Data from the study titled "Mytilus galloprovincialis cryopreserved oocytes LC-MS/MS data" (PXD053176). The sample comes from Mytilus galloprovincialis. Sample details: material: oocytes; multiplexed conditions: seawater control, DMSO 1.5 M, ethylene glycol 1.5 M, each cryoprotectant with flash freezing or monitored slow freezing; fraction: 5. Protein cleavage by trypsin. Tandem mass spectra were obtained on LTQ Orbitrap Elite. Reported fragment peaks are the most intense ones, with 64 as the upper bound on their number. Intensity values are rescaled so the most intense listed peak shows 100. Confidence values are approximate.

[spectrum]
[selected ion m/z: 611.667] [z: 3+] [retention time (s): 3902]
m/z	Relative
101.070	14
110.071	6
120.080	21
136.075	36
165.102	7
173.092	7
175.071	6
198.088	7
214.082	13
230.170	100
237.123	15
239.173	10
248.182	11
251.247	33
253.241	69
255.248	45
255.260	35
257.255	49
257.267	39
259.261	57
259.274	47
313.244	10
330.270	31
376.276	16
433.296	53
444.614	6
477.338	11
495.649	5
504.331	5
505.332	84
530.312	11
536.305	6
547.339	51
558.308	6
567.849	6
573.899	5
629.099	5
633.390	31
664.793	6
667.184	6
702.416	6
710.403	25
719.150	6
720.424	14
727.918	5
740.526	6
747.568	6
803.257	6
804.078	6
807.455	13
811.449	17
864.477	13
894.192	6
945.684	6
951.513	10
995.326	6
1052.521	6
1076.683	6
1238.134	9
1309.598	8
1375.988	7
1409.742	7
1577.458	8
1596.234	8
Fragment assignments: imm(Q) (101.070), imm(F) (120.080), imm(Y) (136.075), tag ion (230.170), a_1 (330.270), y_1 (376.276), y_2 (433.296), a_2 (477.338), b_2 (505.332), y_3-NH3 (530.312), y_3 (547.339), b_3 (633.390), b_4-H2O (702.416), y_4 (710.403), b_4 (720.424), b_5 (807.455), y_5 (811.449), b_6 (864.477), b_7 (951.513)
Peptide matches: {"K[TMT6plex]FQSSGSATYNGK[TMT6plex]": "firm, 99%"}
Modifications: a TMT 6/10/11-plex tag on K1 and a TMT 6/10/11-plex tag on K13 | Elemental formula: C75[13C]8H131N19[15N]2O25 | Monoisotopic mass: 1831.9834 Da | Matched intensity: 47% | Bond coverage: 11 of 12 | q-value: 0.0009 | Neutral mass: 1831.979 Da